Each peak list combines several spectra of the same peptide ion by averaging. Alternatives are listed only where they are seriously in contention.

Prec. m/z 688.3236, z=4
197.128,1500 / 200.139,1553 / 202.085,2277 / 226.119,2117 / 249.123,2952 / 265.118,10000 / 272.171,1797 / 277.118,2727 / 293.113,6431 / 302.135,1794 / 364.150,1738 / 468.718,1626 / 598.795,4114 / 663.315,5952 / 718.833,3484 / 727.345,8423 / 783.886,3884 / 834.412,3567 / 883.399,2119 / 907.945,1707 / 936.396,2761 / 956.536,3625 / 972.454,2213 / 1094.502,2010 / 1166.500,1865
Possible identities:
#1 YEAAKDEEFTLQEFLTTC[Carbamidomethyl]RQDR | almost certain, 99%
PTMs: carbamidomethylation on C18; Share of listed intensity explained: 75%; Bond coverage: 9 of 21; Protein match: Serine/threonine kinase YeaG (yeaG, P0ACY3); Location: 11-32; Order not fixed by the main ion series: Y1-E2, A4-K5, D6-E8, F14-R22
Explained peaks:
200.139  int(AK)
249.123  int(FT)
265.118  a2
277.118  int(EF)
293.113  b2
364.150  b3
598.795  y9^2
663.315  y10^2
718.833  y11-NH3^2
727.345  y11^2
783.886  y12^2
834.412  y13^2
936.396  b8
1094.502  y17^2
1166.500  b10-H2O

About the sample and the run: This sample is of Escherichia coli origin. Precursors were fragmented using HCD.